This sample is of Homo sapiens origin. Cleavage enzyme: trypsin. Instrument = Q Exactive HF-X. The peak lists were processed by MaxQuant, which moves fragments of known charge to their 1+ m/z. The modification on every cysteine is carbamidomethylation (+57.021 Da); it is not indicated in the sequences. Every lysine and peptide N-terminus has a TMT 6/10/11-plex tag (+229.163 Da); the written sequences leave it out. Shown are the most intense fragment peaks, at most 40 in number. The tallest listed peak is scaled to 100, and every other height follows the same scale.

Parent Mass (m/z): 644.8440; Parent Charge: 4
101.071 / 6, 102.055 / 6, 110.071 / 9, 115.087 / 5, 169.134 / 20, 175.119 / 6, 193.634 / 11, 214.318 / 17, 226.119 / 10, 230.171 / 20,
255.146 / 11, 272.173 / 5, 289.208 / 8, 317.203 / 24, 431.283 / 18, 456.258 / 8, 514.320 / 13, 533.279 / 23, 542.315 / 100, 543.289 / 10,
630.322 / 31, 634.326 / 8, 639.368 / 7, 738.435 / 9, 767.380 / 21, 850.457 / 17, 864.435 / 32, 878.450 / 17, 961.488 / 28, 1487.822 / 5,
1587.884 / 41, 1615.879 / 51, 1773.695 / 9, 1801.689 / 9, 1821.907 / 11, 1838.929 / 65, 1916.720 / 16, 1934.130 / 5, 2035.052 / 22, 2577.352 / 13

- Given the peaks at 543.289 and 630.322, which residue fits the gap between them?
  Delta = 87.033; match: serine (S) (residue mass 87.032).

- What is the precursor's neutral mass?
  The expression (m/z − 1.00728) × 4 evaluates to 2575.347 Da.

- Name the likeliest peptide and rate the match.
  SPQPVPSPRPQSQPPHSSPSPR, secure, 99%

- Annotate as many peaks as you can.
  101.071	Imm-Q
110.071	Imm-H
175.119	y1
226.119	int PQ
230.171	whole tag
255.146	y2-NH3
272.173	y2
289.208	a1
317.203	b1
456.258	y4
514.320	a3
542.315	b3
543.289	y5
630.322	y6
639.368	b4
738.435	b5
767.380	y7
864.435	y8
961.488	y9
1487.822	b12
1587.884	a13
1615.879	b13
1821.907	y17-NH3
1838.929	y17
2035.052	y19

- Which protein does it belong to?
  Histone acetyltransferase p300 (EP300, Q09472), residues 2309 to 2330.

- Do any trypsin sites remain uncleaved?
  Count: 0.

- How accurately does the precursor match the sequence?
  Calculation gives m/z 644.8437, hence an error of +0.4 ppm.